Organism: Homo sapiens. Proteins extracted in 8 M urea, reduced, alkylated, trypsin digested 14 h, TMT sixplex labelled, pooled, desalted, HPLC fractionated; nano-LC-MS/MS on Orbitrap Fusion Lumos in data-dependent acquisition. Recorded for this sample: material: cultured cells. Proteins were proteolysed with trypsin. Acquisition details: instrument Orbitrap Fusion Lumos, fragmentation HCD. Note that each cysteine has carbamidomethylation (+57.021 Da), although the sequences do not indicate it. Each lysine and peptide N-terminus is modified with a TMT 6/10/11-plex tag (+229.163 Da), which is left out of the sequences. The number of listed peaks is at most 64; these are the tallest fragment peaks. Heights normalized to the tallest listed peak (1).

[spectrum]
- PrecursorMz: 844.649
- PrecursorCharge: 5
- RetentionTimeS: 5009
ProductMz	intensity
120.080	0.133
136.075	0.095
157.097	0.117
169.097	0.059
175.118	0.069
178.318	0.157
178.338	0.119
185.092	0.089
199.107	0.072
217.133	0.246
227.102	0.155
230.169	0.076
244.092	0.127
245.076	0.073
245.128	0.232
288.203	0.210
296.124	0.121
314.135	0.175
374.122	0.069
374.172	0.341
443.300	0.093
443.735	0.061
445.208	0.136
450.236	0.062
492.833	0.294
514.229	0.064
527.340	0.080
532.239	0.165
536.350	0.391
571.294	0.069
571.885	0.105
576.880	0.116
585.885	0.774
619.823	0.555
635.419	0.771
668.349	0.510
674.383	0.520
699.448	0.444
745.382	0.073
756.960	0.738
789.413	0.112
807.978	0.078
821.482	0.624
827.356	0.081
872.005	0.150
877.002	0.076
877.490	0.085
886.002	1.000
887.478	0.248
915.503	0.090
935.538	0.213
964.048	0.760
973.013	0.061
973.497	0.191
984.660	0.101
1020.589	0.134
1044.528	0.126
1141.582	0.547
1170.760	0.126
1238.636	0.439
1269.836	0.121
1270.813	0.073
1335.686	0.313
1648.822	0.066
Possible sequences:
1. AKQVVSVVQDEEVGLPFEASPESPPPASPDGVTEIR	almost certain, 99%
Intensity explained: 90%
Bonds covered: 23 of 35
Protein: Protein Niban 2 (NIBAN2, Q96TA1)
Organism: Homo sapiens
Residues the ladder does not order: A1-V4, P16-S20, P21-S23, G31-E34
Fragment matches: 120.080 imm(F) | 157.097 internal-VG | 169.097 internal-PA | 175.118 y1 | 185.092 internal-SP | 199.107 internal-PE-CO | 217.133 internal-PF-CO | 227.102 internal-PE | 230.169 intact tag | 244.092 internal-QD | 245.076 internal-DE | 245.128 internal-PF | 288.203 y2 | 296.124 internal-SPE-H2O | 314.135 internal-SPE | 374.122 internal-DEE | 374.172 internal-PFE | 443.300 b4++ | 443.735 y8++ | 445.208 internal-PFEA | 450.236 internal-PPPAS | 492.833 b5++ | 527.340 b6-H2O++ | 532.239 internal-PFEAS | 536.350 b6++ | 571.294 y11++ | 576.880 b7-H2O++ | 585.885 b7++ | 619.823 y12++ | 635.419 b8++ | 668.349 y13++ | 674.383 y6 | 699.448 b9++ | 756.960 b10++ | 789.413 y7 | 821.482 b11++ | 877.002 b12-H2O++ | 877.490 b12-NH3++ | 886.002 b12++ | 935.538 b13++ | 964.048 b14++ | 973.497 y9 | 984.660 b5 | 1020.589 b15++ | 1044.528 y10 | 1141.582 y11 | 1170.760 b7 | 1238.636 y12 | 1269.836 b8 | 1335.686 y13 | 1648.822 y16